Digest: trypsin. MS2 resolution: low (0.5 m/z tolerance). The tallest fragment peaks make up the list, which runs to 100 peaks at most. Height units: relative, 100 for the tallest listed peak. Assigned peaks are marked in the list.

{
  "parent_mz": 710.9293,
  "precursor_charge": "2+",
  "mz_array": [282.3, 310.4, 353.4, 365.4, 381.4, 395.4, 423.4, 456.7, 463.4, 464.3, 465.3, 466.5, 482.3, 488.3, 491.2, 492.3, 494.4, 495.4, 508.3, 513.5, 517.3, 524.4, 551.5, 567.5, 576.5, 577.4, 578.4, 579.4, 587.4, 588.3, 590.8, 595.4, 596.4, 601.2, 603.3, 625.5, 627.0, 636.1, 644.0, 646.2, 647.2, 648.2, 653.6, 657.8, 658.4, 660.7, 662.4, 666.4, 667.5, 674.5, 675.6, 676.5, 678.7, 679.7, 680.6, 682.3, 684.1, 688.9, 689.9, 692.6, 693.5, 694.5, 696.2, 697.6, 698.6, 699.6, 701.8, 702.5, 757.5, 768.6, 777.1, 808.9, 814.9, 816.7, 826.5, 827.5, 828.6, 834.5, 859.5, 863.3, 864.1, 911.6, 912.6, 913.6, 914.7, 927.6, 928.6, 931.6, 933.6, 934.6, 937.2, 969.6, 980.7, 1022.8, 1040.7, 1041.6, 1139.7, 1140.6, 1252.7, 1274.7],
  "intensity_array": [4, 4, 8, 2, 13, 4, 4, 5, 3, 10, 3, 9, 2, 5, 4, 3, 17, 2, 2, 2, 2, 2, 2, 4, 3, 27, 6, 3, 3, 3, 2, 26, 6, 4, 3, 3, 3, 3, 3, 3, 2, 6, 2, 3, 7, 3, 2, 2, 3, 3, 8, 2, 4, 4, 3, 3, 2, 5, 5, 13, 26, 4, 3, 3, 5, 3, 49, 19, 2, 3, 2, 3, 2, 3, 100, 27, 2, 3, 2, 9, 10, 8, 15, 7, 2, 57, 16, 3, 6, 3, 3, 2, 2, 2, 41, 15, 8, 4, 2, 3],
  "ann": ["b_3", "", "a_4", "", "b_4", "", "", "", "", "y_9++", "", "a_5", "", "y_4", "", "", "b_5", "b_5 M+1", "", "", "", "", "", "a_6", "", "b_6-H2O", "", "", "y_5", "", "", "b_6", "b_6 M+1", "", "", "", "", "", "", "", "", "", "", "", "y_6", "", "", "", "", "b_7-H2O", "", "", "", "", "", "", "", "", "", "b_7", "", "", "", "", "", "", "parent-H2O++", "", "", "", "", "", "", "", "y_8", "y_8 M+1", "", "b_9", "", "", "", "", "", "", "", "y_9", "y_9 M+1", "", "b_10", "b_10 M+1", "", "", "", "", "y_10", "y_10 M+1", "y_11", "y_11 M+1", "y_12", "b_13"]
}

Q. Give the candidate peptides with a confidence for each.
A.
1) APLVLTPAAVNQVK [very high, 99%]

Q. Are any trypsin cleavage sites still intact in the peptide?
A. Missed sites: 0.

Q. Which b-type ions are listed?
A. b3, b4, b5, b6, b7, b9, b10 and b13.

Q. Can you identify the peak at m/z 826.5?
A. What appears at m/z 826.5 is y_8, namely the last 8 residues (PAAVNQVK), charge 1+.

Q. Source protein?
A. Iron-sulfur cluster assembly 1 homolog, mitochondrial (CGI_10014646, K1P9S4), residues 22 to 35.